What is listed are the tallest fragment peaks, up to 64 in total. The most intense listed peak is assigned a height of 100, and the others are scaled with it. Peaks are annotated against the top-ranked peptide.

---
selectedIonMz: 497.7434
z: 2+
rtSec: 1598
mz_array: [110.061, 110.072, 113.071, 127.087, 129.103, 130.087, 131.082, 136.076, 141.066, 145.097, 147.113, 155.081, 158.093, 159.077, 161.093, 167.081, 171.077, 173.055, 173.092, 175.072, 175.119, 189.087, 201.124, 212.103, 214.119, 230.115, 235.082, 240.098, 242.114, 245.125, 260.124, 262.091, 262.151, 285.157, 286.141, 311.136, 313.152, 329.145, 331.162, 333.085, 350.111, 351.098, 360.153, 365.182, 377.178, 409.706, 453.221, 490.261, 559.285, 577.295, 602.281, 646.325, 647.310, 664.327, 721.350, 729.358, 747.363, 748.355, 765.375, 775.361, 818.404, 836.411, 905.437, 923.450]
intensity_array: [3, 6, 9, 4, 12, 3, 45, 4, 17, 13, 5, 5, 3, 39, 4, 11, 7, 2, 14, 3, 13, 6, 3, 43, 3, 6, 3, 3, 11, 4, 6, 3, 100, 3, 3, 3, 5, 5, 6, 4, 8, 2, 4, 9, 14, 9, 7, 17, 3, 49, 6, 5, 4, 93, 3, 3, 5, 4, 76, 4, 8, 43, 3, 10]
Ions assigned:
m/z 262.15: y2
m/z 664.33: y6
m/z 765.38: y7
m/z 577.30: y5
m/z 131.08: a2
m/z 836.41: y8
m/z 212.10: b3-H2O
m/z 159.08: b2
m/z 141.07: b2-H2O
m/z 490.26: y4
m/z 173.09: internal AT
m/z 377.18: y3
m/z 145.10: internal AT-CO
m/z 175.12: y1
m/z 242.11: internal SAT-H2O
m/z 923.45: y9
m/z 409.71: y8-H2O++
m/z 818.40: y8-H2O
m/z 171.08: internal TS-H2O
m/z 453.22: y9-H2O++
m/z 230.12: b3
m/z 331.16: b4
m/z 260.12: internal SAT
m/z 189.09: internal TS
m/z 747.36: y7-H2O
m/z 313.15: b4-H2O
m/z 155.08: internal AT-H2O
m/z 748.36: y7-NH3
m/z 360.15: y3-NH3
m/z 245.13: y2-NH3
m/z 161.09: internal TS-CO
m/z 905.44: y9-H2O
m/z 158.09: y1-NH3
m/z 201.12: internal SL
m/z 175.07: internal SS
m/z 559.29: y5-H2O
Candidates:
1. ASATSSLDSR [high, 99%]
PTMs: none; Calculated mass: 993.4727 Da; Precursor error: -0.5 ppm; Share of listed intensity explained: 84%; Protein: Cytoplasmic dynein 1 intermediate chain (101741734, A0A8R2LX95); Protein positions: 41-50; Taxon: Bombyx mori; Observed mass: 993.472 Da

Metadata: The biological material was derived from Bombyx mori. The proteins had been digested by trypsin. The fragmentation method was HCD, and the measurements were made on Orbitrap Exploris 480.